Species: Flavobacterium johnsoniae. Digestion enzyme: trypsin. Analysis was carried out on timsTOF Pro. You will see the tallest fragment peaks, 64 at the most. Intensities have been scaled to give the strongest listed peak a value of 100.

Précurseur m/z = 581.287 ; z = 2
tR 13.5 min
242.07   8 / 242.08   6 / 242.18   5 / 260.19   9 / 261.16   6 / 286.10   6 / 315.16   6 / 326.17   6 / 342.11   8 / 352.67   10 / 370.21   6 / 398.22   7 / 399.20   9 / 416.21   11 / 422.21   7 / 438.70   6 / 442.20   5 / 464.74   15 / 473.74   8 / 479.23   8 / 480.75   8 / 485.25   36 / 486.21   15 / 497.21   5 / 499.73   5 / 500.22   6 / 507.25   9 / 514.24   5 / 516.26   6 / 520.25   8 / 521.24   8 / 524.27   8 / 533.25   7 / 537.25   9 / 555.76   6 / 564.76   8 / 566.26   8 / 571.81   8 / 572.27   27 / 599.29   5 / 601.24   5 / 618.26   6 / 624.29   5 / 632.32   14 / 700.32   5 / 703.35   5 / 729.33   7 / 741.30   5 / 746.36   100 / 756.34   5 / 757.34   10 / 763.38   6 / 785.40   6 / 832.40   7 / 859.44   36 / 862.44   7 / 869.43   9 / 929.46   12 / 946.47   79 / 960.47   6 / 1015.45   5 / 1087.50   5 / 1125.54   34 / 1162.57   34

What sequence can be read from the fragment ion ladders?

With m/z 581.287 and charge 2+, the precursor has a neutral mass of 1160.559 Da.

y series | from C-terminus | start H2O + H+ (19.018):
y2 261.16: +242.14 = a gap (could be E + L/I, or K + N, in either order)
y3 398.22: +137.06 = H
y4 485.25: +87.03 = S
y5 632.32: +147.07 = F
y6 746.36: +114.04 = N
y7 859.44: +113.08 = L/I
y8 946.47: +87.03 = S
Gap between the last y ion and the whole peptide (MH+): 215.10 = a gap (could be N + T, or Q + S, in either order)

Reading the b ions from the N-terminus, with a proton (1.007) as the start:
b(n) 416.21: +415.20 = a gap, not read here
b(n) 1015.45: +599.24 = a gap, not read here
Going from the last b ion to the whole peptide (MH+ minus water): 128.11 = K

Between the cleavages of b 1015.45 and y 261.16, by the precursor mass: 114.04 = N

Combined: [gap 215.10]SLNFSHNK. These steps give only the mass of each gap. I and L are not distinguished.

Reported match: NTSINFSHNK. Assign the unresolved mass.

NT weighs 215.091, for the gap of 215.10.
The whole peptide comes to 1160.557 Da, against 1160.559 measured.

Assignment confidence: very high, 99%
Assignments: 746.36 is y(6) | 946.47 is y(8) | 485.25 is y(4) | 859.44 is y(7) | 572.27 is parent-H2O++ | 464.74 is y(8)-H2O++ | 486.21 is internal NFSH | 632.32 is y(5) | 929.46 is y(8)-NH3 | 416.21 is b(4) | 473.74 is y(8)++ | 524.27 is y(9)++ | 398.22 is y(3) | 729.33 is y(6)-NH3 | 261.16 is y(2) | 315.16 is internal SIN | 1015.45 is b(9)